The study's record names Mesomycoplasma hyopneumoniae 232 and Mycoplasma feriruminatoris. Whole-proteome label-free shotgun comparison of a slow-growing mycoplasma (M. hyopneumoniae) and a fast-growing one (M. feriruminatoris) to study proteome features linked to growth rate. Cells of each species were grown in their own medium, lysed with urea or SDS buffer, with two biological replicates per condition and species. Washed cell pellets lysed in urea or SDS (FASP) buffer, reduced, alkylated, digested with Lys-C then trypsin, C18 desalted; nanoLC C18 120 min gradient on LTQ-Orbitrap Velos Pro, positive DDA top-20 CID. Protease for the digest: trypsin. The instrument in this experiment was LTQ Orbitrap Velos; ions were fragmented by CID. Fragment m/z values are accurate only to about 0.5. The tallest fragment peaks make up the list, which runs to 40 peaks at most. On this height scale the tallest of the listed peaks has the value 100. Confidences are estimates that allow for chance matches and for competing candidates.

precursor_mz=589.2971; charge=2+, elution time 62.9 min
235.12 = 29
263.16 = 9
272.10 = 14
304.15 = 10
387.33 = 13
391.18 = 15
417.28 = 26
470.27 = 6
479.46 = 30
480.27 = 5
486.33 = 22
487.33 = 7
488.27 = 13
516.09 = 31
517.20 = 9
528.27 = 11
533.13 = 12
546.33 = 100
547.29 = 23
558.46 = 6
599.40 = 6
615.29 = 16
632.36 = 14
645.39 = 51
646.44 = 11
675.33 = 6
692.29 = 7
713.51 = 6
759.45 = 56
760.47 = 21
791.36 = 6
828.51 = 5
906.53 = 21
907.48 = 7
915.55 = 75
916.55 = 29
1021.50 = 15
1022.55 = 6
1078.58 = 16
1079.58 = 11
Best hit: VGDFNVEIER
ID confidence: 0.99
Modified residues: none
Calculated monoisotopic mass: 1176.5775 Da
Precursor mass error: +1.8 ppm
Share of listed intensity explained: 59%
Precursor neutral mass: 1176.580 Da
Fragment matches:
235.12 = 29 unknown
263.16 = 9 unknown
272.10 = 14 b3
304.15 = 10 y2
387.33 = 13 unknown
391.18 = 15 a4
417.28 = 26 y3
470.27 = 6 unknown
479.46 = 30 unknown
480.27 = 5 unknown
486.33 = 22 unknown
487.33 = 7 unknown
488.27 = 13 unknown
516.09 = 31 unknown
517.20 = 9 unknown
528.27 = 11 y4-H2O
533.13 = 12 b5
546.33 = 100 y4
547.29 = 23 y4 13C
558.46 = 6 unknown
599.40 = 6 unknown
615.29 = 16 b6-NH3
632.36 = 14 b6
645.39 = 51 y5
646.44 = 11 y5 13C
675.33 = 6 unknown
692.29 = 7 unknown
713.51 = 6 unknown
759.45 = 56 y6
760.47 = 21 y6 13C
791.36 = 6 unknown
828.51 = 5 unknown
906.53 = 21 y7
907.48 = 7 y7 13C
915.55 = 75 unknown
916.55 = 29 unknown
1021.50 = 15 y8
1022.55 = 6 y8 13C
1078.58 = 16 y9
1079.58 = 11 y9 13C